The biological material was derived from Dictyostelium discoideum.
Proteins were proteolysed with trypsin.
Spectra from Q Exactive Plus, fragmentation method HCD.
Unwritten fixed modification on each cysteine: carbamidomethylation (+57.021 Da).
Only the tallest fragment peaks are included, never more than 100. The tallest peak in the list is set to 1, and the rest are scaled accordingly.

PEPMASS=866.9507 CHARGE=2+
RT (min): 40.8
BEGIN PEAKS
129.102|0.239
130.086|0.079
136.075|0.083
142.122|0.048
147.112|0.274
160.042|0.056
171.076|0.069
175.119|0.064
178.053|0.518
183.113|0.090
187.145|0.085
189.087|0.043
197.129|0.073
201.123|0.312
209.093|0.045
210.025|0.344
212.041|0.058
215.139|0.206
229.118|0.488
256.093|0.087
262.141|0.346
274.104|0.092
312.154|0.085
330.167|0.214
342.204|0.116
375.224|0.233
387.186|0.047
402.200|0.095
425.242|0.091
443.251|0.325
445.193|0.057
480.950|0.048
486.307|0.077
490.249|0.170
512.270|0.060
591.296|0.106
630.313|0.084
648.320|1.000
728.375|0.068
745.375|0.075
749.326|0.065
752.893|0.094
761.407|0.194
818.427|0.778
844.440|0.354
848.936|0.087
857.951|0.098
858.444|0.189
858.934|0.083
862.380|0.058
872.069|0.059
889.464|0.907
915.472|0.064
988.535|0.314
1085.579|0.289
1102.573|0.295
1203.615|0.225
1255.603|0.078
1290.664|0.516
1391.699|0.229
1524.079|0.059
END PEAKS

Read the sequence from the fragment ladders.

Precursor m/z 866.9507 at 2+ works out to 1731.887 Da neutral mass.

From a start of water plus a proton (19.018), the y ions read from the C-terminal end:
y1 147.112: +128.094 = K
y2 262.141: +115.029 = D
y3 375.224: +113.083 = L/I
y4 490.249: +115.025 = D
y5 591.296: +101.047 = T
y6 648.320: +57.024 = G
y7 761.407: +113.087 = L/I
y8 818.427: +57.020 = G
y9 889.464: +71.037 = A
y10 988.535: +99.071 = V
y11 1102.573: +114.038 = N
y12 1203.615: +101.042 = T
y13 1290.664: +87.049 = S
y14 1391.699: +101.035 = T
Between the last y ion and the whole peptide (MH+): 341.20 = a gap that this step does not resolve

b ions read from the N-terminal end; the starting point is a proton (1.007):
b2 229.118: +228.111 = a mass that would fit D + L/I, or E + V, or M + P
b3 342.204: +113.086 = L/I
b4 443.251: +101.047 = T
b ion 745.375: +302.124 = a gap that this step does not resolve
b ion 844.440: +99.065 = V
b ion 915.472: +71.032 = A
b ion 1085.579: +170.107 = a mass that would fit A + V, or G + L/I

The steps fix [228.111 Da]LTSTNVAGLGTDLDK, where a mass stands for residues that they leave open. L = Leu or Ile.

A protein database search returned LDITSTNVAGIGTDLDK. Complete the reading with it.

228.111: LD, 228.111 by calculation
Total: 1731.889 Da calculated, 1731.887 Da from the precursor.

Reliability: 99%
Peaks accounted for: {"129.10": "y1-H2O", "130.09": "y1-NH3", "147.11": "y1", "171.08": "internal TS-H2O", "187.15": "internal IT-CO", "189.09": "internal TS", "197.13": "internal IT-H2O", "201.12": "a2", "215.14": "internal IT", "229.12": "b2", "256.09": "internal GTD-H2O", "262.14": "y2", "274.10": "internal GTD", "312.15": "internal DIT-H2O", "330.17": "internal DIT", "342.20": "b3", "375.22": "y3", "387.19": "internal IGTD", "402.20": "internal STNV", "425.24": "b4-H2O", "443.25": "b4", "445.19": "internal TDLD", "490.25": "y4", "512.27": "b5-H2O", "591.30": "y5", "630.31": "y6-H2O", "648.32": "y6", "745.38": "b7", "752.89": "y15^2", "761.41": "y7", "818.43": "y8", "844.44": "b8", "857.95": "p-H2O^2", "858.44": "p-NH3^2", "889.46": "y9", "915.47": "b9", "988.54": "y10", "1085.58": "b11", "1102.57": "y11", "1203.62": "y12", "1290.66": "y13", "1391.70": "y14"}